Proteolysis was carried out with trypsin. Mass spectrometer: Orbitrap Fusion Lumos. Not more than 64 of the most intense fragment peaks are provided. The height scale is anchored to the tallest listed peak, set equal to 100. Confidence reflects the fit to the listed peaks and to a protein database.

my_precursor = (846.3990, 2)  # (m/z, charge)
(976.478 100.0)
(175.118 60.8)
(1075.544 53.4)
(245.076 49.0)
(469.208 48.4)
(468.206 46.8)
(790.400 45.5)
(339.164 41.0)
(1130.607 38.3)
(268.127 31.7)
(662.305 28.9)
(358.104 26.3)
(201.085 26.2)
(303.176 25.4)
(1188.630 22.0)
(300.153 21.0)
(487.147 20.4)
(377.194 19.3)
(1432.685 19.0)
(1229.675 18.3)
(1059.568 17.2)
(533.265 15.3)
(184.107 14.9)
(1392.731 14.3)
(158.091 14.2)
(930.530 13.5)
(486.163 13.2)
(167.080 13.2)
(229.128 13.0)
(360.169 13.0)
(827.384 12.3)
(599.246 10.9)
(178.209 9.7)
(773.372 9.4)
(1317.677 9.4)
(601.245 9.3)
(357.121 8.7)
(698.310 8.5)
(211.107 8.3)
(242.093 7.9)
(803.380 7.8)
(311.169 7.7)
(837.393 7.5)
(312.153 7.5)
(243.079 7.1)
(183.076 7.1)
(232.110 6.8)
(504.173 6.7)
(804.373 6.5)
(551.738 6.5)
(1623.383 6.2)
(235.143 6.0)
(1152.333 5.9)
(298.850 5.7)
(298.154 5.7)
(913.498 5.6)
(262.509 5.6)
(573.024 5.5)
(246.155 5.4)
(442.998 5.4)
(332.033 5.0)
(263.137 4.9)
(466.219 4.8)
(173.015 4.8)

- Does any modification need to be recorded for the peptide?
  No, nothing to report.

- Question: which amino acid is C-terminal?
  R, arginine.

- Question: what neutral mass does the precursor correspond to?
  Result 1690.783 Da; calc: (m/z − 1.00728) × 2.

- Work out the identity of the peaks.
  y1 +R 175.12; y2 +Q 303.18; y4 +TE 533.27; y5 +E 662.31; y6 +K 790.40; y7 +W 976.48; y8 +V 1075.54; y9 +L 1188.63; y10 +E 1317.68; y11 +D 1432.69; b4 504.17; y1-NH3 158.09; y6-NH3 773.37; b2-H2O 242.09; b2-NH3 243.08; b3-H2O 357.12; b3-NH3 358.10; b4-H2O 486.16; b4-NH3 487.15; b5-H2O 599.25; b6-H2O 698.31; a2 232.11; precursor-H2O²⁺ 837.39; internal-DE 245.08

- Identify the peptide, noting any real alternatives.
  QMDELVWKETEQR
Confidence in the match: 99%
Probable second peptide in the scan: EAVYVAENASLELKR, charge 2, m/z 846.45; its peaks: b2 201.09; b3 300.15; y8 930.53; y9 1059.57; y10 1130.61; y11 1229.68; y12 1392.73